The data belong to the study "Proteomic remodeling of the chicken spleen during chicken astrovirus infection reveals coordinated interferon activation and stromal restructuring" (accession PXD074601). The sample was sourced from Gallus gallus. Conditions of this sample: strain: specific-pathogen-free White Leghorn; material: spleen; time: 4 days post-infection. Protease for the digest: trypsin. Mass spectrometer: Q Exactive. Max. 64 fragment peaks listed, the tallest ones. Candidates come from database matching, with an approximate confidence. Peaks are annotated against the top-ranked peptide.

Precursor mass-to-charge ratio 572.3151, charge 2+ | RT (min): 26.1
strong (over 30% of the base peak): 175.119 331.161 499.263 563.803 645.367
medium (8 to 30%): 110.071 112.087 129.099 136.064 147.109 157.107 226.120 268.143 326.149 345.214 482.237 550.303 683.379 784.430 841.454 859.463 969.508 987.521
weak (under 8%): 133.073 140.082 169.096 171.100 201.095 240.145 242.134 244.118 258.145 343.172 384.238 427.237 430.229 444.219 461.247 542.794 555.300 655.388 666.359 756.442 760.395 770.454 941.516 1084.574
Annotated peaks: immonium R-NH3 at 112.09, y1-H2O at 157.11, y1 at 175.12, b2-NH3 at 268.14, y3-NH3 at 343.17, b3 at 384.24, y4-NH3 at 444.22, y4 at 461.25, b4-NH3 at 482.24, b4 at 499.26, prec-NH3++ at 563.80, y6 at 645.37, a6 at 655.39, b6-NH3 at 666.36, b6 at 683.38, y7 at 760.40, b7 at 784.43, b8 at 841.45, y8 at 859.46, a9 at 941.52, b9 at 969.51, y9 at 987.52
Proposed sequence: RQVDALTGQR
Estimated confidence: 99%
Monoisotopic mass: 1142.6156 Da; Share of listed intensity explained: 64%; Bond coverage: 8 of 9; Measured neutral mass: 1142.616 Da